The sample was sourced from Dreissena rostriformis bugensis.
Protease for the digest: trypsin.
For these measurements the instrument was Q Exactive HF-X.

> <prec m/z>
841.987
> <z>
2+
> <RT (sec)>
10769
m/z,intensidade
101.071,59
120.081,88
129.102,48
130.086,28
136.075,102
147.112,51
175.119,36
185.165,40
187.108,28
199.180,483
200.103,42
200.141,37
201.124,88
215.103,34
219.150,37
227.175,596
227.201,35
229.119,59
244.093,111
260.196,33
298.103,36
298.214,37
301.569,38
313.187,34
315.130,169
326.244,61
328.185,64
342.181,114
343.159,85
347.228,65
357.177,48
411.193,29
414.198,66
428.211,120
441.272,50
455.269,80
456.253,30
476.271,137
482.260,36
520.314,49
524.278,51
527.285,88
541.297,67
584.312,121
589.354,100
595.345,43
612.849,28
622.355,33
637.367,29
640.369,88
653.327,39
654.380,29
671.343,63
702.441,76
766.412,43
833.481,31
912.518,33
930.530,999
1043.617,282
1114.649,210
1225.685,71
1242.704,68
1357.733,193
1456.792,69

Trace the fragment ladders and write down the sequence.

Charge 2+ and m/z 841.987 put the neutral mass of the precursor at 1681.959 Da.

Starting from water plus a proton (19.018), the y series reads from the C-terminus:
y1 147.112: +128.094 = K
y2 260.196: +113.084 = L/I
y3 347.228: +87.032 = S
y4 476.271: +129.043 = E
y5 589.354: +113.083 = L/I
y6 702.441: +113.087 = L/I
y7 833.481: +131.040 = M
y8 930.530: +97.049 = P
y9 1043.617: +113.087 = L/I
y10 1114.649: +71.032 = A
y11 1242.704: +128.055 = Q
y12 1357.733: +115.029 = D
y13 1456.792: +99.059 = V
From the final y ion to the full peptide (MH+): 226.17 = tentatively L/I + L/I

From a start of one proton (1.007), the b ions read from the N-terminal end:
b2 227.175: +226.168 = tentatively L/I + L/I
b3 326.244: +99.069 = V
b4 441.272: +115.028 = D
b6 640.369: +199.097 = a gap consistent with A + Q

The steps fix (226.168 Da)VDQALPMLLESLK, where a mass stands for residues that they leave open. L stands for leucine or isoleucine, which have the same mass.

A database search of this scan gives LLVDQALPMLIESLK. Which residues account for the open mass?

226.168 Da is LL, whose residues add up to 226.168.
Calculated mass 1681.969 Da; observed 1681.959 Da.

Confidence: 0.99
Peak labels: 147.112 is y1; 260.196 is y2; 347.228 is y3; 476.271 is y4; 589.354 is y5; 702.441 is y6; 833.481 is y7; 930.530 is y8; 1043.617 is y9; 1114.649 is y10; 1242.704 is y11; 1357.733 is y12; 1456.792 is y13; 227.175 is b2; 326.244 is b3; 441.272 is b4; 640.369 is b6; 129.102 is y1-H2O; 130.086 is y1-NH3; 912.518 is y8-H2O; 1225.685 is y11-NH3; 612.849 is y11-H2O²⁺; 622.355 is b6-H2O; 199.180 is a2; 187.108 is internal-VD-CO; 200.103 is internal-QA; 201.124 is internal-SL; 215.103 is internal-VD; 244.093 is internal-DQ; 313.187 is internal-QAL; 315.130 is internal-DQA; 328.185 is internal-LVD; 342.181 is internal-LPM; 343.159 is internal-VDQ; 414.198 is internal-VDQA; 428.211 is internal-DQAL; 455.269 is internal-LPML; 584.312 is internal-PMLIE; 671.343 is internal-PMLIES; 101.071 is imm Q